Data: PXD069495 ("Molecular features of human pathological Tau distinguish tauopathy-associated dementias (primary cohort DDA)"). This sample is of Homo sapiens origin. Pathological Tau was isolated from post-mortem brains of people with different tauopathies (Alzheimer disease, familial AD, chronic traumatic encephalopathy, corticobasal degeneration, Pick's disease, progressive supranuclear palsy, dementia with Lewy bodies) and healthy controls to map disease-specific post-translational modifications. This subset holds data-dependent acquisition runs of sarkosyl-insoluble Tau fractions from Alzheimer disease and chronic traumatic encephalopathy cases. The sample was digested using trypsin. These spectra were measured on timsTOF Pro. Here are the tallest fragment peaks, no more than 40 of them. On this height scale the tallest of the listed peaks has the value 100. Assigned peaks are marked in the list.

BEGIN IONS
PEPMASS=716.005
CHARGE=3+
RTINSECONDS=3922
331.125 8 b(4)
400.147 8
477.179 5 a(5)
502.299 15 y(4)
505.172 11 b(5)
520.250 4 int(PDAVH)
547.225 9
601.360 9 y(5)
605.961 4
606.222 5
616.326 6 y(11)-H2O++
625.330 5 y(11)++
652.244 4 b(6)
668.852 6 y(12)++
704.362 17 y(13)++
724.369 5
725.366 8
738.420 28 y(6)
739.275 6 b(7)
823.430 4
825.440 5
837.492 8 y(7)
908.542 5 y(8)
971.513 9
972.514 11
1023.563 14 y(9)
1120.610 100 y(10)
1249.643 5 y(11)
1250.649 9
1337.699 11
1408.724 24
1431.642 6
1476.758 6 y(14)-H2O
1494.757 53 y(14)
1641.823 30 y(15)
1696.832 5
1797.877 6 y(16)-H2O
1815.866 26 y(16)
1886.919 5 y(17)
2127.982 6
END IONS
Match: DSGAC[Propionamide]FSASEPDAVHVVLDR
Estimated confidence: confident
Alternatives: none in contention
Theoretical neutral mass: 2144.9797 Da; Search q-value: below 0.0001; Taxon: Homo sapiens; Neutral mass: 2144.993 Da; Order not fixed by the main ion series: D1-G3, V17-R20